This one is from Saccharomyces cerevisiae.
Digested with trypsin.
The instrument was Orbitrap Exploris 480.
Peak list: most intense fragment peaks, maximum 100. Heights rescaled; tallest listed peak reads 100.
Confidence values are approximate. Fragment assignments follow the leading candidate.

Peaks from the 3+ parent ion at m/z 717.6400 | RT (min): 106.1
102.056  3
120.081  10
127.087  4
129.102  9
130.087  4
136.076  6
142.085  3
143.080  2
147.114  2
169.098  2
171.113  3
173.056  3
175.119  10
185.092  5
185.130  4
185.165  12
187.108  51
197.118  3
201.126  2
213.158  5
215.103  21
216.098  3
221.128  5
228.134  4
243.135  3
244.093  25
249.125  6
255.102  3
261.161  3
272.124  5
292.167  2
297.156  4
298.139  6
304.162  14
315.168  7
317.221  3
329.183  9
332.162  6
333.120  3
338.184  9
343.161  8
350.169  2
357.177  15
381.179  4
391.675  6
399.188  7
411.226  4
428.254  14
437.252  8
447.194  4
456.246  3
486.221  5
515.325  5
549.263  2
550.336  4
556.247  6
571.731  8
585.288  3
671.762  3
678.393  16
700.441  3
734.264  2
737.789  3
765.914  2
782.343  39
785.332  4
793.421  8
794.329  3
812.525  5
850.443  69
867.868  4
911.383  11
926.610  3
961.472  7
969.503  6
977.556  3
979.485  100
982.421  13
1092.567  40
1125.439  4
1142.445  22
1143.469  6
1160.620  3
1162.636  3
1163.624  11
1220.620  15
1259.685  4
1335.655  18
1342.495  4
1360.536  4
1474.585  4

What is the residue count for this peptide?
Residues: 17.

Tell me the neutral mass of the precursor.
From (m/z − 1.00728) × 3 we get 2149.898 Da.

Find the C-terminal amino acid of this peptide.
R, that is, arginine.

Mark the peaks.
187.108 → a2
782.343 → y6
1142.445 → y9
215.103 → b2
304.162 → y2
982.421 → y8
911.383 → y7
120.081 → Imm-F
175.119 → y1
571.731 → y9(2+)
399.188 → b4-18
391.675 → y6(2+)
332.162 → int TTF-18
298.139 → b3-18
556.247 → y4
867.868 → y13(2+)
1342.495 → y10-18
447.194 → y7-18(2+)
1360.536 → y10
1474.585 → y11
1125.439 → y9-17
785.332 → y12-18(2+)
671.762 → y10-18(2+)
794.329 → y12(2+)
737.789 → y11(2+)
102.056 → Imm-E
350.169 → int TTF

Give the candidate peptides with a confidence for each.
DVTTFLNW[+31.9898]C[+57.0215]AEPEHDER
Confidence in the match: very likely

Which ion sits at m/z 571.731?
The signal at m/z 571.731 is annotated y9(2+): the last 9 residues (CAEPEHDER), charge 2+.